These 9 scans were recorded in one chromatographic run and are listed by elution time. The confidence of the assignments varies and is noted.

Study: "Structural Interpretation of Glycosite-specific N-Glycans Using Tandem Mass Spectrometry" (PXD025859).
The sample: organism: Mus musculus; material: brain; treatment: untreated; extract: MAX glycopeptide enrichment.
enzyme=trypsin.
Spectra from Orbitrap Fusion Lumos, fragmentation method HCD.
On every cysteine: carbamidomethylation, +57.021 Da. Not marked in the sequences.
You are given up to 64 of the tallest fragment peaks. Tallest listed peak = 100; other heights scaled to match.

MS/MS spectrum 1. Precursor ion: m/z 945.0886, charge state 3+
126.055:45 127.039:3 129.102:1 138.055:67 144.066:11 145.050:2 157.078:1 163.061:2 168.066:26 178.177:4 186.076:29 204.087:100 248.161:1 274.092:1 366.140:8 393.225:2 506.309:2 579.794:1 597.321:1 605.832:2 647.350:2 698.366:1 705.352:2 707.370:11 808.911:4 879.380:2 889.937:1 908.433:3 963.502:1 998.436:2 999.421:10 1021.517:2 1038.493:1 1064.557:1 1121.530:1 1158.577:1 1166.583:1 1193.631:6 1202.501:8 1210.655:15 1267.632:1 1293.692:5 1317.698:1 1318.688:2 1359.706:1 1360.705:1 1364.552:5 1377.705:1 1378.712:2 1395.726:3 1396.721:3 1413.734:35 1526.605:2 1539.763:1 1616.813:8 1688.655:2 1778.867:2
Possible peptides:
  VGVHIN[+1622.5816]NTQTK - 0.90
PTMs: an N-glycan of composition HexNAc4Hex5 on N6
Bond coverage: 4 of 10
Source protein: Contactin-associated protein-like 2 (Cntnap2, Q9CPW0)
Order not fixed by the main ion series: V1-H4, N6-Q9
Fragment assignments: 129.102 a2+; 138.055 HexNAc fragment; 144.066 HexNAc fragment; 168.066 HexNAc-2H2O; 186.076 HexNAc-H2O; 204.087 HexNAc; 248.161 y2+; 366.140 HexHexNAc; 393.225 b4+; 506.309 b5+; 605.832 Y0++; 705.352 y6+; 707.370 Y1++; 808.911 Y2++; 889.937 Y3++; 963.502 b9+; 1064.557 b10+; 1210.655 Y0+; 1413.734 Y1+; 1616.813 Y2+; 1778.867 Y3+

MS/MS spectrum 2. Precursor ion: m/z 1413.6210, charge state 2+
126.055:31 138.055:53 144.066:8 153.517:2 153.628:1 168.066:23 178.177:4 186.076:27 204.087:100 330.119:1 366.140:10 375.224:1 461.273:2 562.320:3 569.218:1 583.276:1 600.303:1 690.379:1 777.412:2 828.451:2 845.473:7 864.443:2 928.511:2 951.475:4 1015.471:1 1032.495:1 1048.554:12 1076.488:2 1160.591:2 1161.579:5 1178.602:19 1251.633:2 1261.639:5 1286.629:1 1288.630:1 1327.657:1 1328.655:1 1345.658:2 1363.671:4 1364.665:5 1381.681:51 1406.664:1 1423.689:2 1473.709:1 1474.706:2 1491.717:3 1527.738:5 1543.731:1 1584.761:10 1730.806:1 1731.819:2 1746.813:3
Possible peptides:
  LNSSSQTNSLK carrying about 1648 Da of N-glycan of unsettled composition - 0.90
Fragment assignments: 138.055 HexNAc fragment; 144.066 HexNAc fragment; 168.066 HexNAc-2H2O; 186.076 HexNAc-H2O; 204.087 HexNAc; 366.140 HexHexNAc; 461.273 y4+; 562.320 y5+; 690.379 y6+; 777.412 y7+; 864.443 y8+; 951.475 y9+; 1015.471 b10-NH3+; 1032.495 b10+; 1178.602 Y0+; 1381.681 Y1+; 1527.738 Y1+Fuc+; 1584.761 Y2+; 1730.806 Y2+Fuc+; 1731.819 Y2+Fuc+ isotope; 1746.813 Y3+

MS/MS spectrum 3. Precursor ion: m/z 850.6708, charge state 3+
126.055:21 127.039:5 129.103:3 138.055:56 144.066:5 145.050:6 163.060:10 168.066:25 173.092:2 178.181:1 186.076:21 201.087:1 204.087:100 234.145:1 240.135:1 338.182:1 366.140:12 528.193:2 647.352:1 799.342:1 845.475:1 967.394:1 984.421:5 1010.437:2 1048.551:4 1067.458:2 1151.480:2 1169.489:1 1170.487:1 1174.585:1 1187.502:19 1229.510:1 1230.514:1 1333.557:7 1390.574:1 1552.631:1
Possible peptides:
  N[+1565.5601]ASNMEYR - 0.90
PTMs: an N-glycan of composition HexNAc3Hex5Fuc1 on N1
Bond coverage: 2 of 7
Order not fixed by the main ion series: N1-A2, S3-E6, Y7-R8
Fragment assignments: 138.055 HexNAc fragment; 144.066 HexNAc fragment; 168.066 HexNAc-2H2O; 186.076 HexNAc-H2O; 204.087 HexNAc; 338.182 y2+; 366.140 HexHexNAc; 528.193 Hex2HexNAc; 799.342 y6+; 984.421 Y0+; 1187.502 Y1+; 1333.557 Y1+Fuc+; 1390.574 Y2+; 1552.631 Y3+

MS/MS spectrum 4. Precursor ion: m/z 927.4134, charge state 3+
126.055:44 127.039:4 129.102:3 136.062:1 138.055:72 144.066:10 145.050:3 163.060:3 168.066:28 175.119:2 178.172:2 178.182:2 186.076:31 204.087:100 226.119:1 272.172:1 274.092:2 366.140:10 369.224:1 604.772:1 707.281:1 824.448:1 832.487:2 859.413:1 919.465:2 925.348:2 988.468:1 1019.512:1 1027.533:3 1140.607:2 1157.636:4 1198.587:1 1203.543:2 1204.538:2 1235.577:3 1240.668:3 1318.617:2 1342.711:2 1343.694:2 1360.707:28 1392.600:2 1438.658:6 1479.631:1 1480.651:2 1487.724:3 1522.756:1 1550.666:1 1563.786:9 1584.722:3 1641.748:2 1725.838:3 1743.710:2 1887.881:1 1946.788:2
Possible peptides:
  NPN[+1622.5816]GTVTVISR - 0.90
PTMs: an N-glycan of composition HexNAc4Hex5 on N3
Bond coverage: 2 of 10
Order not fixed by the main ion series: N1-N3, G4-S10
Fragment assignments: 138.055 HexNAc fragment; 144.066 HexNAc fragment; 168.066 HexNAc-2H2O; 175.119 y1+; 186.076 HexNAc-H2O; 204.087 HexNAc; 366.140 HexHexNAc; 832.487 y8+; 1157.636 Y0+; 1360.707 Y1+; 1563.786 Y2+; 1725.838 Y3+; 1887.881 Y4+

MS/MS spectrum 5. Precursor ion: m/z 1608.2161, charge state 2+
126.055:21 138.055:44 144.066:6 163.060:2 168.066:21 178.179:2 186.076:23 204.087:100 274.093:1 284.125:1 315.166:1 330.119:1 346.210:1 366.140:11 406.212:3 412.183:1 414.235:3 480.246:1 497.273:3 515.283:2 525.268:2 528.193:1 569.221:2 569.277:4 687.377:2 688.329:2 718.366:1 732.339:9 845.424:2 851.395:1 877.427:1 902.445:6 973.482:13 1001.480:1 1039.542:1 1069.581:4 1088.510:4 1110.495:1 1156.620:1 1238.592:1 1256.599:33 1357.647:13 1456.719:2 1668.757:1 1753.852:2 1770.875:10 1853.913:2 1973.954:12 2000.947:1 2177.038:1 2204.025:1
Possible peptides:
  ISNVTPADAGIYYCVK, glycosylated (about 1445 Da of glycan, composition uncertain) - 0.90
Fragment assignments: 138.055 HexNAc fragment; 144.066 HexNAc fragment; 168.066 HexNAc-2H2O; 186.076 HexNAc-H2O; 204.087 HexNAc; 284.125 int(PAD); 315.166 b3+; 366.140 HexHexNAc; 406.212 y3+; 412.183 int(PADAG); 414.235 b4+; 497.273 b5-H2O+; 515.283 b5+; 525.268 int(PADAGI); 528.193 Hex2HexNAc; 569.277 y4+; 732.339 y5+; 845.424 y6+; 902.445 y7+; 973.482 y8+; 1039.542 b11+; 1088.510 y9+; 1238.592 y11-H2O+; 1256.599 y11+; 1357.647 y12+; 1456.719 y13+; 1770.875 Y0+; 1973.954 Y1+; 2177.038 Y2+

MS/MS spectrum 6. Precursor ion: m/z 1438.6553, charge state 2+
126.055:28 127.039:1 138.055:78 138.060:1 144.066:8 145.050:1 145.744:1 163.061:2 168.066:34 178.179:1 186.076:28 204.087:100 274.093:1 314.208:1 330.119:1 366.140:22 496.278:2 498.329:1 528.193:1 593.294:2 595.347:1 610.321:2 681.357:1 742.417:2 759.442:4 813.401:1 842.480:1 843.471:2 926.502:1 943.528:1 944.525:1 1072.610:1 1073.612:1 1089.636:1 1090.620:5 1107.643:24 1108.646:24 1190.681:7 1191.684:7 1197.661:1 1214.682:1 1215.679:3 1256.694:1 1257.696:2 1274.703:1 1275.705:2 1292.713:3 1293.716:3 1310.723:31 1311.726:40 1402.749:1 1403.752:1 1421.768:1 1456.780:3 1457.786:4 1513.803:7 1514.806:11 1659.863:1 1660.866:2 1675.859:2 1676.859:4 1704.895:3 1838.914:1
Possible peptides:
  VLTLANFTTK carrying about 1769 Da of N-glycan of unsettled composition - 0.90
Fragment assignments: 138.055 HexNAc fragment; 144.066 HexNAc fragment; 168.066 HexNAc-2H2O; 186.076 HexNAc-H2O; 204.087 HexNAc; 314.208 b3+; 366.140 HexHexNAc; 496.278 y4+; 498.329 b5+; 528.193 Hex2HexNAc; 593.294 y5-NH3+; 595.347 b6-NH3+; 610.321 y5+; 681.357 y6+; 742.417 b7-NH3+; 759.442 b7+; 842.480 b8-H2O+; 843.471 b8-NH3+; 943.528 b9-H2O+; 944.525 b9-H2O+ isotope; 1107.643 Y0+; 1108.646 Y0+ isotope; 1310.723 Y1+; 1311.726 Y1+ isotope; 1456.780 Y1+Fuc+; 1457.786 Y1+Fuc+ isotope; 1513.803 Y2+; 1514.806 Y2+ isotope; 1659.863 Y2+Fuc+; 1660.866 Y2+Fuc+ isotope; 1675.859 Y3+; 1676.859 Y3+ isotope

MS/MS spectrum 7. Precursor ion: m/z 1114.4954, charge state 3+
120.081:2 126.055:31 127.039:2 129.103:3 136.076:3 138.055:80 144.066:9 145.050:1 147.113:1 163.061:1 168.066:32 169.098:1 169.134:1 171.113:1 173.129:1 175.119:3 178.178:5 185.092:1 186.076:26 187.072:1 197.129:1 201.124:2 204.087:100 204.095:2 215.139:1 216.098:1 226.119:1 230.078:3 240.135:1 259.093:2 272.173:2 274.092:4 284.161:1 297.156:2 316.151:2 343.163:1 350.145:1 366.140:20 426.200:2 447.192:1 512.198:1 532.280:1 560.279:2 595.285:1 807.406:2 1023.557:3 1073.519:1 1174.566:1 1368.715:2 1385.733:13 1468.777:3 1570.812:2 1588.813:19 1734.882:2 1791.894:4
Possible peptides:
  LSTLTFFNVSEK carrying about 1956 Da of N-glycan of unsettled composition - 0.90
Fragment assignments: 120.081 F immonium; 129.103 y1-H2O+; 138.055 HexNAc fragment; 144.066 HexNAc fragment; 147.113 y1+; 168.066 HexNAc-2H2O; 173.129 a2+; 186.076 HexNAc-H2O; 197.129 int(TL-H2O); 201.124 b2+; 204.087 HexNAc; 215.139 int(TL); 284.161 b3-H2O+; 316.151 int(VSE); 366.140 HexHexNAc; 512.198 HexHexNAcFuc; 1023.557 b9+; 1385.733 Y0+; 1588.813 Y1+; 1734.882 Y1+Fuc+; 1791.894 Y2+

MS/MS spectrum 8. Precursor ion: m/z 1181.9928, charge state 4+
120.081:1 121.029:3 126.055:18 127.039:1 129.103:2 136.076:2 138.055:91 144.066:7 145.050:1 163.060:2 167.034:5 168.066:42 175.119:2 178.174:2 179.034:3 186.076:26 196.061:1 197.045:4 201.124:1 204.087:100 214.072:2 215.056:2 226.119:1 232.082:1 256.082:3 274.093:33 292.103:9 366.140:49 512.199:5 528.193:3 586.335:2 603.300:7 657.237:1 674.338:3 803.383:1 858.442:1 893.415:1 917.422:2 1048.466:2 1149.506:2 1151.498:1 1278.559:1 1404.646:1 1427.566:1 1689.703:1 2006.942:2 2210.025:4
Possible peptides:
  AVISMLNETMNEAPEETK, glycosylated (about 2718 Da of glycan, composition uncertain) - 0.90
Fragment assignments: 129.103 y1-H2O+; 138.055 HexNAc fragment; 144.066 HexNAc fragment; 168.066 HexNAc-2H2O; 186.076 HexNAc-H2O; 201.124 int(IS); 204.087 HexNAc; 366.140 HexHexNAc; 528.193 Hex2HexNAc; 603.300 y5+; 674.338 y6+; 803.383 y7+; 858.442 b8+; 917.422 y8+; 1048.466 y9+; 1149.506 y10+; 1278.559 y11+; 1404.646 b13+; 2006.942 Y0+; 2210.025 Y1+

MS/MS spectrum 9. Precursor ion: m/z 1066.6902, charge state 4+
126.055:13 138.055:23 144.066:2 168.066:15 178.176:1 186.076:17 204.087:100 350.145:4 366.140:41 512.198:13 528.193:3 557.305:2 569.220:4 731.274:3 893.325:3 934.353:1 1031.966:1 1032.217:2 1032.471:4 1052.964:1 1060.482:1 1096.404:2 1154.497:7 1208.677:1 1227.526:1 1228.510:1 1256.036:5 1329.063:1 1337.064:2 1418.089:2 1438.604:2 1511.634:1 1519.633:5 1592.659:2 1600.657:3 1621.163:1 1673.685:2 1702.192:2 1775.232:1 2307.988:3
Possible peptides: not identified